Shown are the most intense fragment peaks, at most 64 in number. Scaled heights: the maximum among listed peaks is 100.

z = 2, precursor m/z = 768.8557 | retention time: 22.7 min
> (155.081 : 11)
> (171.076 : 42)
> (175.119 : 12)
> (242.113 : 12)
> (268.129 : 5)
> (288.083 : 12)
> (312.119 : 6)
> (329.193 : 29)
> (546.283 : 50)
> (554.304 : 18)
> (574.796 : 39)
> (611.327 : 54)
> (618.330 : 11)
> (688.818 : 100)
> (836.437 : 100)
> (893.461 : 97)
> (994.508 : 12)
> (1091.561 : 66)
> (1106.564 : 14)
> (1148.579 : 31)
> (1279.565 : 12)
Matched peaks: internal-GP 155.08 | y1 175.12 | b3 288.08 | y3 329.19 | y11^2 546.28 | y5 554.30 | y12^2 574.80 | y6 611.33 | y8 836.44 | y9 893.46 | y10 994.51 | y11 1091.56 | y12 1148.58
Best hit: DGDTGPTGPQGPQGPR
Certainty: near certain
Mass error: +0.3 ppm
Backbone bonds with an ion: 10 of 15
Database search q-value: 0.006
Organism: Homo sapiens
Observed mass: 1535.697 Da

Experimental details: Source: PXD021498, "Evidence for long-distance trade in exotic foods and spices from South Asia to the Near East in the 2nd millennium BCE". The sample comes from Homo sapiens. Digestion was done with trypsin. Acquisition was done on Q Exactive.